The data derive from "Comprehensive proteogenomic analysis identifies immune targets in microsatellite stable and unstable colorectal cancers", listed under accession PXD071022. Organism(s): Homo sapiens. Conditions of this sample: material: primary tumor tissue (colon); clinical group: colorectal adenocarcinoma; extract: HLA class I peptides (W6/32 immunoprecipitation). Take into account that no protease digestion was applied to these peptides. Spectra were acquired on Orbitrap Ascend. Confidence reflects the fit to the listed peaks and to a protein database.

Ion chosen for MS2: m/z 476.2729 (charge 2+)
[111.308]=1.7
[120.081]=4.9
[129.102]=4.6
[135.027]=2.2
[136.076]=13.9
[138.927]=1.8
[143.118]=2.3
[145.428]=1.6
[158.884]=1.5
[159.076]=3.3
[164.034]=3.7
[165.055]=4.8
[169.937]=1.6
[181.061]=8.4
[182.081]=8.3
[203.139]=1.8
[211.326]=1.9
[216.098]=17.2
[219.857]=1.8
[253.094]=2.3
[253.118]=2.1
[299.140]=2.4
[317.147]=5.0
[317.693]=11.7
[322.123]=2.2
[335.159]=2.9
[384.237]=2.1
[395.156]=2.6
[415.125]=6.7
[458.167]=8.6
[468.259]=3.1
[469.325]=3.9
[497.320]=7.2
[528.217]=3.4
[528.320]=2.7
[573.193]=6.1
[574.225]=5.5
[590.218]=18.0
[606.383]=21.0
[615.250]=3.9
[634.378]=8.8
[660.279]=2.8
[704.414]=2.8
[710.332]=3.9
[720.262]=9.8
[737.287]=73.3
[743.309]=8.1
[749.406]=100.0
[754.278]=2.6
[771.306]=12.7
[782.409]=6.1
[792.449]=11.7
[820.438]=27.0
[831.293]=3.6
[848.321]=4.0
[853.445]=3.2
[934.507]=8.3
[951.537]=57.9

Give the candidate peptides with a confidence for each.
IRNLHDAL (0.95)

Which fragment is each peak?
749.406 = b6; 951.537 = parent; 820.438 = b7; 606.383 = a5; 792.449 = a7; 317.693 = b5 2+; 634.378 = b5; 497.320 = b4; 469.325 = a4; 384.237 = b3; 203.139 = y2

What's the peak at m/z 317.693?
m/z 317.693 = b5 2+; the first 5 residues (IRNLH), charge 2+.

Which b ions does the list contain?
b3, b4, b5, b6 and b7.

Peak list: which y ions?
y2.